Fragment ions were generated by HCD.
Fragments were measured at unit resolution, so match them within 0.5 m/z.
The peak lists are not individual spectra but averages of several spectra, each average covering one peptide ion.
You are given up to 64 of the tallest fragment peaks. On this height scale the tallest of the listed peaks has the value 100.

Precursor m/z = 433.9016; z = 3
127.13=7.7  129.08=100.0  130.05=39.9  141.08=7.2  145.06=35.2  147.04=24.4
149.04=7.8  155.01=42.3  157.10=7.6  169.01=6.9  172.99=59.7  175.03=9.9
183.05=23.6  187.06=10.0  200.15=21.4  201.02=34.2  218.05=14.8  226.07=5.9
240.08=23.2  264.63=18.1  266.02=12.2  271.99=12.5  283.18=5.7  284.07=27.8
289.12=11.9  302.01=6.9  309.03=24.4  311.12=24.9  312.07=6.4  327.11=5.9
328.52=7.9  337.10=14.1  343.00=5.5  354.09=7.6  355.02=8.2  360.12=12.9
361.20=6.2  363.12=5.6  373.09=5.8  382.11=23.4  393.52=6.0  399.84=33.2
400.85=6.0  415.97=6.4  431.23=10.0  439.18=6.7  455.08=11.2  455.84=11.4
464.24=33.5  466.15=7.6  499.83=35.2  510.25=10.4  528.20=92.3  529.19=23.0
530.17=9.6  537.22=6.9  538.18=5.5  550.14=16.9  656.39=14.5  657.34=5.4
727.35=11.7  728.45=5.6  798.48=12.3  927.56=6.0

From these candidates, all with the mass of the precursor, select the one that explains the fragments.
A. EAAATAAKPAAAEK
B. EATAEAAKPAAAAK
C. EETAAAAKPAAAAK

(B)
Matched b and y ions by option: 6 for A, 20 for B and 13 for C.

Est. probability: 0.99
Marked peaks:
147.04  y1
218.05  y2
289.12  y3
145.06  y3(2+)
360.12  y4
431.23  y5
528.20  y6
264.63  y6(2+)
656.39  y7
727.35  y8
798.48  y9
399.84  y9(2+)
927.56  y10
464.24  y10(2+)
499.83  y11(2+)
550.14  y12(2+)
201.02  b2
302.01  b3
373.09  b4
187.06  b4(2+)
129.08  y1-H2O
200.15  y2-H2O
271.99  y3-NH3
510.25  y6-H2O
183.05  b2-H2O
284.07  b3-H2O
172.99  a2
529.19  y6 M+1
657.34  y7 M+1
728.45  y8 M+1